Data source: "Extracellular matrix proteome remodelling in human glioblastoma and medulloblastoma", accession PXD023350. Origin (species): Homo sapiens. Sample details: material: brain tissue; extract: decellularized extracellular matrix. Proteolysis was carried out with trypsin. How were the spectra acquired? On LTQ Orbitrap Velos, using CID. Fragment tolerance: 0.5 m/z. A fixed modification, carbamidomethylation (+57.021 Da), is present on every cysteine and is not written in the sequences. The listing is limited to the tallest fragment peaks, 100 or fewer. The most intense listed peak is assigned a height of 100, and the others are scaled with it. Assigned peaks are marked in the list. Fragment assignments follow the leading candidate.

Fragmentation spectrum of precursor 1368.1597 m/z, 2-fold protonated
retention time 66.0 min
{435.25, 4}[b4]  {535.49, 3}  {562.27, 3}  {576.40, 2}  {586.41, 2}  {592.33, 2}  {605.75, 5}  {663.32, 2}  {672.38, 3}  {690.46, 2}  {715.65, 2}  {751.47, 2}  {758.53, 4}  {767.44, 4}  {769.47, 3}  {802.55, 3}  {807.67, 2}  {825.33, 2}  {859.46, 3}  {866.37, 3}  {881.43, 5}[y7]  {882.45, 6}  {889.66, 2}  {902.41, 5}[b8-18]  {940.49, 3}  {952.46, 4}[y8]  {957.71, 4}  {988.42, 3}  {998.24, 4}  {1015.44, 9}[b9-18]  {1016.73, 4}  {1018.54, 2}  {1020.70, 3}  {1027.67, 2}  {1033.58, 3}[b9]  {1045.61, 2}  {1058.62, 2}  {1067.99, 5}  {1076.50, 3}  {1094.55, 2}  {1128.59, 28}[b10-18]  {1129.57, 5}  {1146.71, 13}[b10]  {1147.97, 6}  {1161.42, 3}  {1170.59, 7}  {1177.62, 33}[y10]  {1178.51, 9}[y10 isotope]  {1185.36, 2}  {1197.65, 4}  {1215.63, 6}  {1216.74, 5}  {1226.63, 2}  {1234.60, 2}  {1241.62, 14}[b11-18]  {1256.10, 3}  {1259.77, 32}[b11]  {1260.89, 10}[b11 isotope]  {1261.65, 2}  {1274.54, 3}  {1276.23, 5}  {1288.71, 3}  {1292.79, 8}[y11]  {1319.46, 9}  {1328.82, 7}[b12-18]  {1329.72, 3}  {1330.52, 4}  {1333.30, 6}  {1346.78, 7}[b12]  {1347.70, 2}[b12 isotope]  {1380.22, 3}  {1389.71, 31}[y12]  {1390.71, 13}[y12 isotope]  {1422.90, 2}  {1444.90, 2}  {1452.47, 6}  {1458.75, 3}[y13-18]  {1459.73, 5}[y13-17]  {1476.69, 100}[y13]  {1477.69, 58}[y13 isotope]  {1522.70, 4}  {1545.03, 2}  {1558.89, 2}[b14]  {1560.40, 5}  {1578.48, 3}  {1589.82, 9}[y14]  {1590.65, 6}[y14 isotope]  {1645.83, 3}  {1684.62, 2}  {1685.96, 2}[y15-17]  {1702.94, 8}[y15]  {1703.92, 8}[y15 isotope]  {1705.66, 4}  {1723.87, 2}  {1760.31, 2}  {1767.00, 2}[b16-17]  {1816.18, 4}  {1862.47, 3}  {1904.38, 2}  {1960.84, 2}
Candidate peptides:
1. TFEGDIQELLISPDPQAAFQACER (prob. 99%)
Calculated mass: 2734.2908 Da
Mass error: +5.1 ppm
Matched intensity: 66%
Cleavages seen: 9 of 23
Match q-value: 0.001
Neutral mass: 2734.305 Da
Order not fixed by the main ion series: T1-G4, D5-L9, P15-Q16, A18-R24